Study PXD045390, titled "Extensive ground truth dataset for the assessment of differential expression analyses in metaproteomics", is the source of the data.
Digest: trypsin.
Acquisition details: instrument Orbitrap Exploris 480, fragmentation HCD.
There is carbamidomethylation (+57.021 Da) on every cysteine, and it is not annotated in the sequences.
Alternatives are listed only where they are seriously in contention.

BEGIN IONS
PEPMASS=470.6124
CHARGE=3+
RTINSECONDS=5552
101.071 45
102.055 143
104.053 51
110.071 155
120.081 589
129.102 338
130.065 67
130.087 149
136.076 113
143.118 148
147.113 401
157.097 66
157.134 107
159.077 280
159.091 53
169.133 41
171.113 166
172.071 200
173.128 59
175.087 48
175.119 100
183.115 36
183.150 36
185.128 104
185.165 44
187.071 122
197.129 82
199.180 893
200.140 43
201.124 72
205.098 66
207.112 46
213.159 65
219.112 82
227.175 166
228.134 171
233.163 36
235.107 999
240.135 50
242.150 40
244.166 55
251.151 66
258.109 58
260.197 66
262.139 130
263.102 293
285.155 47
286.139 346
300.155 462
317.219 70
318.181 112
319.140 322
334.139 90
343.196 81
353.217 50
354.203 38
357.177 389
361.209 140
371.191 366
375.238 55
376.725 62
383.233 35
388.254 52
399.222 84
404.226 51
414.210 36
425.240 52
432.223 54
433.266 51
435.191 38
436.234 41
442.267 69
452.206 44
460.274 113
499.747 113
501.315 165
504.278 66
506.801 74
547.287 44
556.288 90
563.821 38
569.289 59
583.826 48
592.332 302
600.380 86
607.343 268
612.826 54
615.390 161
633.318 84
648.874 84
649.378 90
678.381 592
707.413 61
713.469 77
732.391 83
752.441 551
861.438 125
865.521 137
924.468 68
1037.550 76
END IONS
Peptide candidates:
1. LIGNFIHNIAGIK: 50%
2. LIGNFIHNIAGLK: 50%
Measured neutral mass: 1408.815 Da
Peak assignments, taking the likeliest candidate:
ion	m/z
immonium H	110.07
immonium F	120.08
y1-H2O	129.10
y1-NH3	130.09
y1	147.11
a2	199.18
b2	227.18
internal IAG	242.15
y2	260.20
internal IGN	285.16
y3	317.22
internal GNF	319.14
y7++	376.73
y4	388.25
internal IGNF	432.22
y8++	433.27
y9++	506.80
y10++	563.82
y11++	592.33
y12++	648.87
y12++ 13C	649.38
y7	752.44
y8	865.52
Apparently also in the isolation window: DFAFVVDK/2 at m/z 470.74, with y2 262.14, b2 263.10, b3 334.14, y3 361.21, y4 460.27, y5 607.34, y6 678.38